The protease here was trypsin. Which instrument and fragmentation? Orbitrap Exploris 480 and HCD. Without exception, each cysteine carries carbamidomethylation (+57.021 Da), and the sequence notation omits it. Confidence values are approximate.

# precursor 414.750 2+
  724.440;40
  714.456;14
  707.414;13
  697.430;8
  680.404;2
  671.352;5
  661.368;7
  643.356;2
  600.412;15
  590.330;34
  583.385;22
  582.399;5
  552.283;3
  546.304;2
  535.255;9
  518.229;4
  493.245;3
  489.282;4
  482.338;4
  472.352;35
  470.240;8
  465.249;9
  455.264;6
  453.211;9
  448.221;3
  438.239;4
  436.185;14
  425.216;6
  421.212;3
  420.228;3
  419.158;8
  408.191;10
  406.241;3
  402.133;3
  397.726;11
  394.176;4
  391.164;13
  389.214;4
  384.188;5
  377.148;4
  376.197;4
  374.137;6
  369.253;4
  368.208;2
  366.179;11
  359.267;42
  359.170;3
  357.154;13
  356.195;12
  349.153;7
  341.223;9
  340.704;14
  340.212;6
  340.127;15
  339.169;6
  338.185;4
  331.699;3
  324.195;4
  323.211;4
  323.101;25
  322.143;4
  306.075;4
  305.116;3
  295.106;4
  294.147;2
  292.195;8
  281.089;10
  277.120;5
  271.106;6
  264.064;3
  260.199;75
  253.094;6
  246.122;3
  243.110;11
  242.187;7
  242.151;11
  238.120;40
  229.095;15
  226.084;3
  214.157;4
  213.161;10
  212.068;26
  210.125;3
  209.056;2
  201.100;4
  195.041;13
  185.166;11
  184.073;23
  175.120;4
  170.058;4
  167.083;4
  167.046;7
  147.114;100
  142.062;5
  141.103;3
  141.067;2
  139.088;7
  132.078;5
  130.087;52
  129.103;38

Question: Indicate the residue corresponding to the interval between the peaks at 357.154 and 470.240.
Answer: Spacing 113.086 -> leucine or isoleucine (L/I), residue mass 113.084.

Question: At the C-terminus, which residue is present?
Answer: The residue is lysine (K).

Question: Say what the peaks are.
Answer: {"147.114": "y1", "260.199": "y2", "359.267": "y3", "472.352": "y4", "600.412": "y5", "714.456": "y6", "229.095": "b2", "357.154": "b3", "470.240": "b4", "129.103": "y1-H2O", "130.087": "y1-NH3", "242.187": "y2-H2O", "583.385": "y5-NH3", "292.195": "y5-NH3++", "697.430": "y6-NH3", "212.068": "b2-NH3", "340.127": "b3-NH3", "453.211": "b4-NH3", "552.283": "b5-NH3", "201.100": "a2", "406.241": "precursor-NH3++", "185.166": "LV-CO internal", "213.161": "LV internal", "214.157": "QL-CO internal", "242.151": "QL internal", "243.110": "NQ internal", "341.223": "QLV internal", "356.195": "NQL internal", "455.264": "NQLV internal"}

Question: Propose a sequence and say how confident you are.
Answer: NNQLVIK, confident, 99%

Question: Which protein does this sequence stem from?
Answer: Coatomer subunit alpha (LOC113495443, A0A7E5VNQ1), residues 437 to 443.

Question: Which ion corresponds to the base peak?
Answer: m/z 147.114 corresponds to y1, i.e. the last residue (K), charge 1+.

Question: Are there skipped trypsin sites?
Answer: None.

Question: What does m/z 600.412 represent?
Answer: The ion at m/z 600.412 is y5, corresponding to the last 5 residues (QLVIK), charge 1+.